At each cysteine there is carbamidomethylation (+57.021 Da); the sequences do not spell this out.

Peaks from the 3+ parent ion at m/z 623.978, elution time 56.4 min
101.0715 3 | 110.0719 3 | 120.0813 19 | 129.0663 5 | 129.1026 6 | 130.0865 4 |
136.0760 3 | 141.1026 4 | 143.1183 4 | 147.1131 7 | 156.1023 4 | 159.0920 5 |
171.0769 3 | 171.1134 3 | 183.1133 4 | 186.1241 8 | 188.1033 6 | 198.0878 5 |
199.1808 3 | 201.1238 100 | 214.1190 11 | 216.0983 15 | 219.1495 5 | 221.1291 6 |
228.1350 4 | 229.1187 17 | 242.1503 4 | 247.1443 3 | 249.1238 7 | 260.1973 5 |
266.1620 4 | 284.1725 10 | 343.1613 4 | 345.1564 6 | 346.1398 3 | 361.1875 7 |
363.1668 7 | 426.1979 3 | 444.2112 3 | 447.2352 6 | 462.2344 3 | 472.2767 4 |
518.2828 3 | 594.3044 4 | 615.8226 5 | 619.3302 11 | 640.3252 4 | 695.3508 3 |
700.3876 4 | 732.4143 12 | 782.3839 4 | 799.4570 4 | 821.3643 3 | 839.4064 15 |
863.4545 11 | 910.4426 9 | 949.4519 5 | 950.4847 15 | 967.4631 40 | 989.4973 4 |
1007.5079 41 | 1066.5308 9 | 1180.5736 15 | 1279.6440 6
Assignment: DINTFVNVGAGSTFYHK (very strong)
Formula: C85H124N22O26
Monoisotopic mass: 1868.9057 Da
Explained intensity: 72%
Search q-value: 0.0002
Order not shown by the fragments: D1-I2
Peaks accounted for: internal-GA-CO = 101.07, Imm-H = 110.07, Imm-F = 120.08, internal-GA = 129.07, y(1)-H2O = 129.10, y(1)-NH3 = 130.09, Imm-Y = 136.08, y(1) = 147.11, internal-VN-CO = 186.12, internal-NT-CO = 188.10, internal-NT-H2O = 198.09, a(2) = 201.12, internal-VN = 214.12, internal-NT = 216.10, internal-FV-CO = 219.15, internal-TF-CO = 221.13, internal-IN = 228.14, b(2) = 229.12, internal-FV = 247.14, internal-TF = 249.12, y(2)-H2O = 266.16, y(2) = 284.17, b(3) = 343.16, internal-NTF-H2O = 345.16, internal-FVN = 361.19, internal-NTF = 363.17, b(4)-H2O = 426.20, b(4) = 444.21, y(3) = 447.24, internal-NTFV = 462.23, y(4) = 594.30, y(12)^2 = 640.33, y(5) = 695.35, y(6) = 782.38, y(7) = 839.41, y(8) = 910.44, y(9)-H2O = 949.45, y(9) = 967.46, y(10) = 1066.53, y(11) = 1180.57, y(12) = 1279.64

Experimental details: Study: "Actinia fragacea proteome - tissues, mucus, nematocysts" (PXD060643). Derived from Actinia fragacea. Sample details: extract: SDT buffer protein extract, trypsin digest. The peptides come from proteins digested with trypsin. Acquisition details: instrument Q Exactive HF, fragmentation HCD.